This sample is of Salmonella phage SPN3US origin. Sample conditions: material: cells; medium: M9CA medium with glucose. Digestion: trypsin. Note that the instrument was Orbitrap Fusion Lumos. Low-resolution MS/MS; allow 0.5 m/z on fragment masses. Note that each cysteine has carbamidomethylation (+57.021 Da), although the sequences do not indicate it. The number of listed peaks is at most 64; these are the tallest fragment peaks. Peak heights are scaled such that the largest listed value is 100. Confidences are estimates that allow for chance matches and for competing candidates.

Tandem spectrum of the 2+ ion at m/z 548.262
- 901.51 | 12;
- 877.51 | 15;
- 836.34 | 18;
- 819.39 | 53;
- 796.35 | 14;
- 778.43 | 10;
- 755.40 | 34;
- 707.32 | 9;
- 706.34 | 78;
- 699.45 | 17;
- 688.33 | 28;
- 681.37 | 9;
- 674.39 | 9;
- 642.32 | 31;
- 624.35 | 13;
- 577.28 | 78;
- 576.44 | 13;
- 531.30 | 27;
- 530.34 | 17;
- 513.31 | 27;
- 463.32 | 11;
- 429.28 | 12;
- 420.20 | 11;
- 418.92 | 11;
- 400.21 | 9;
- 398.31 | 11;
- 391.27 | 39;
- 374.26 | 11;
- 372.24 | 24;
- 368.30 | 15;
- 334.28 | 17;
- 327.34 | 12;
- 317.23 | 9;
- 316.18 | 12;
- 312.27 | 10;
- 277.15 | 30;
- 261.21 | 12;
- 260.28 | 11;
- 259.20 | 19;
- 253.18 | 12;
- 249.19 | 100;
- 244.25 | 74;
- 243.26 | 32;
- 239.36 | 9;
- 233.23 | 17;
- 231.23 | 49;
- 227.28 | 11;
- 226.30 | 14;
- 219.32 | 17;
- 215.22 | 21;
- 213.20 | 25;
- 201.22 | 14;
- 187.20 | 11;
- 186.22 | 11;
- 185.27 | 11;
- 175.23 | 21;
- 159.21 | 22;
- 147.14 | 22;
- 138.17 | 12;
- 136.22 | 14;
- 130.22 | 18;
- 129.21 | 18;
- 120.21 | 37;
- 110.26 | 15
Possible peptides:
* EFLEWM[Oxidation]PK (prob. 99%)
Chemical formula: C52H74N10O14S
Theoretical neutral mass: 1094.5107 Da
Backbone bonds with an ion: 6 of 7
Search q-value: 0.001
Order not fixed by the main ion series: E1-F2
Interpreted peaks: {"immonium F": 120.21, "y1": 147.14, "immonium W": 159.21, "y2": 244.25, "a2": 249.19, "b2-H2O": 259.20, "b2": 277.15, "b3-H2O": 372.24, "y3": 391.27, "y4": 577.28, "y5": 706.34, "y5 iso1": 707.32, "y6": 819.39}